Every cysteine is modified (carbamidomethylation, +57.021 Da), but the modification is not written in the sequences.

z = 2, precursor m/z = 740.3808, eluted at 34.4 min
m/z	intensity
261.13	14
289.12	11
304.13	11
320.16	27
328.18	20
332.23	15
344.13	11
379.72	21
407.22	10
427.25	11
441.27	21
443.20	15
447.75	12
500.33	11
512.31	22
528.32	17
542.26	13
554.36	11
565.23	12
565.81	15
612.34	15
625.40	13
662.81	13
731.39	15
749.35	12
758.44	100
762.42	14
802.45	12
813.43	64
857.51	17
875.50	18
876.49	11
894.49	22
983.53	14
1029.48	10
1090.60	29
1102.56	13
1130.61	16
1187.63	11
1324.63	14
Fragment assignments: 304.13 y3 | 320.16 b3 | 565.23 y6 | 749.35 y8 | 802.45 b8
Rank 1: GVYLQGIAISSSMGP
Est. probability: 85%
Runners-up: anything else, probability 15%
PTMs: none; Elemental formula: C65H106N16O21S; Calculated monoisotopic mass: 1478.7439 Da; Error: +2.1 ppm; Share of listed intensity explained: 10%; Cleavages seen: 5 of 14; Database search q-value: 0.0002; Protein's organism: Myxococcus xanthus; Precursor neutral mass: 1478.747 Da

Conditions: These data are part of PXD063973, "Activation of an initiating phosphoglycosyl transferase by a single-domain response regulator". In terms of species, the sample is from Myxococcus xanthus DK 1622. Experimental condition: strain: DK1622 background; material: cells. Enzyme used for proteolysis: trypsin. Mass spectrometer: Orbitrap Exploris 480. Fragmentation method: HCD.